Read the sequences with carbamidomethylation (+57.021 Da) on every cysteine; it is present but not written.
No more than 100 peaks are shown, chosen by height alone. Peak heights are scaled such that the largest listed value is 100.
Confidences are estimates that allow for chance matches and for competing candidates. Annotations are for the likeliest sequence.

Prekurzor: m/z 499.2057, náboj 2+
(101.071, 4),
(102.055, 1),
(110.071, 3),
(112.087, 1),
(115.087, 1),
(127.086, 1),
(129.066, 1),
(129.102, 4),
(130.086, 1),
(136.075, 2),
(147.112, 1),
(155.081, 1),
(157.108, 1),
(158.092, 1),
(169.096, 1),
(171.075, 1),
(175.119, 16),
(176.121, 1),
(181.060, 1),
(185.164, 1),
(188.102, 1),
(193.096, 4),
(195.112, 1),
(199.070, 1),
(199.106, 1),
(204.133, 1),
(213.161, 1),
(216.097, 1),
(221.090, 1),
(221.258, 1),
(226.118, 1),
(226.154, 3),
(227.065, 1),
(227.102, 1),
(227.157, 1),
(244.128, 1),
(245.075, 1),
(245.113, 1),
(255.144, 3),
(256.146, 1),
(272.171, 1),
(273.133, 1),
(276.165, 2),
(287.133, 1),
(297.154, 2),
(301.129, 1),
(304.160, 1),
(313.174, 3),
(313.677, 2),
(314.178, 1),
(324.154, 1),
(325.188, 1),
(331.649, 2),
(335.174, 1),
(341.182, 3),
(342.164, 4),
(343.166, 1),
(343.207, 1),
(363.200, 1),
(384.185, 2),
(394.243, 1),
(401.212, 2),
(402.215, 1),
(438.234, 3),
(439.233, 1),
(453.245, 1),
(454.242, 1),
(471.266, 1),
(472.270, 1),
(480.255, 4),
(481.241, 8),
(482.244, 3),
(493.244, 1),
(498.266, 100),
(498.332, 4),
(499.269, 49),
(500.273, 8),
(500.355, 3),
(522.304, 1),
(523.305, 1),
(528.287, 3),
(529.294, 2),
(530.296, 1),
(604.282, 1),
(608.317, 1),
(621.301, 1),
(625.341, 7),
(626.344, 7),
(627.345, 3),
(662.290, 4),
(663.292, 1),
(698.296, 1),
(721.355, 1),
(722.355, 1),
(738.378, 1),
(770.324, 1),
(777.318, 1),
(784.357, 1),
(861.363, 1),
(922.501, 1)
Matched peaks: 175.119 = y1 +R | 304.160 = y2 +E | 662.290 = y5 +PCT | 331.649 = y5++ | 777.318 = y6 +D | 221.090 = b2 +GY | 157.108 = y1-H2O | 158.092 = y1-NH3 | 287.133 = y2-NH3 | 193.096 = a2 | 102.055 = immonium E | 112.087 = immonium R-NH3 | 136.075 = immonium Y | 176.121 = y1 M+1 | 663.292 = y5 M+1
Top candidate: GYDPCTER
Confidence in the match: 95%
Mods: only the fixed ones
Calculated monoisotopic mass: 996.3971 Da
Precursor mass error: -0.2 ppm
Explained intensity: 11%
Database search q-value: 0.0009
Peptide ends: one end was not made by the enzyme
Order not fixed by the main ion series: G1-Y2, P4-T6

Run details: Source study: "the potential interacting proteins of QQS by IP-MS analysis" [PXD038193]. Sample from Arabidopsis thaliana. Experimental condition: material: anthers; time: flower stage 12-15; genotype: QQS overexpression (35S:QQS-GFP); extract: anti-GFP immunoprecipitation. The peptides come from proteins digested with trypsin. MS2 spectra: HCD, acquired on LTQ.